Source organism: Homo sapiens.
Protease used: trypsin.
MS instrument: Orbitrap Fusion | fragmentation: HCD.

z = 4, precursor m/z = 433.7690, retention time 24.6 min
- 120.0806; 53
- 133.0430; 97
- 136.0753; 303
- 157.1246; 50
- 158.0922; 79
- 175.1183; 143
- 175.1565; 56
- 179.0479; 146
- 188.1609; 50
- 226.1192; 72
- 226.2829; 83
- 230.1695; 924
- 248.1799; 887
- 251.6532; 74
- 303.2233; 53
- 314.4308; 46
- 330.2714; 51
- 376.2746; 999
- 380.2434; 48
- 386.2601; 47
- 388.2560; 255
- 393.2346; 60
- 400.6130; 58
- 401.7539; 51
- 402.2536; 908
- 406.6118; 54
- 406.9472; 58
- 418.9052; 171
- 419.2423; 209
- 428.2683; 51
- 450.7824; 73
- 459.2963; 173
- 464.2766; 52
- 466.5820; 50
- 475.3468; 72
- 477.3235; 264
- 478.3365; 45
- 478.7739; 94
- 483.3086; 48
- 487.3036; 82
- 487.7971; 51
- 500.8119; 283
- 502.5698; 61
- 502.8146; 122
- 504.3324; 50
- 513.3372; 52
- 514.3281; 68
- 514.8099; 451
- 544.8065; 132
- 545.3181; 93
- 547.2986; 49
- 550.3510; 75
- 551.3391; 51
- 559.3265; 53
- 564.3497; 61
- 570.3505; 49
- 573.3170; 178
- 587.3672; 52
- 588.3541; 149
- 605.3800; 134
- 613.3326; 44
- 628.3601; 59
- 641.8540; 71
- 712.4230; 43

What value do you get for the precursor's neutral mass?
M = (m/z − 1.00728) × 4 = 1731.047 Da.

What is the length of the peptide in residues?
Number of residues: 9.

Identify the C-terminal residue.
Residue: lysine (K).

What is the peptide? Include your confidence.
1. (+229.16)-DTK(+229.16)PQVQTK(+229.16) (confidence 99%)

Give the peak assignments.
376.2746 y1 | 477.3235 y2 | 605.3800 y3 | 402.2536 b3 2+ | 450.7824 b4 2+ | 514.8099 b5 2+ | 564.3497 b6 2+ | 587.3672 y3-H2O | 588.3541 y3-NH3 | 230.1695 tag ion

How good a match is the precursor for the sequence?
The deviation from the calculated m/z of 433.7698 is -1.7 ppm.

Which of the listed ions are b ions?
b3, b4, b5 and b6.

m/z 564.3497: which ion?
m/z 564.3497 is identified as b6 2+, representing the first 6 residues (DTKPQV), charge 2+.

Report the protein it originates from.
Periplakin (PPL, O60437), residues 1281 to 1289.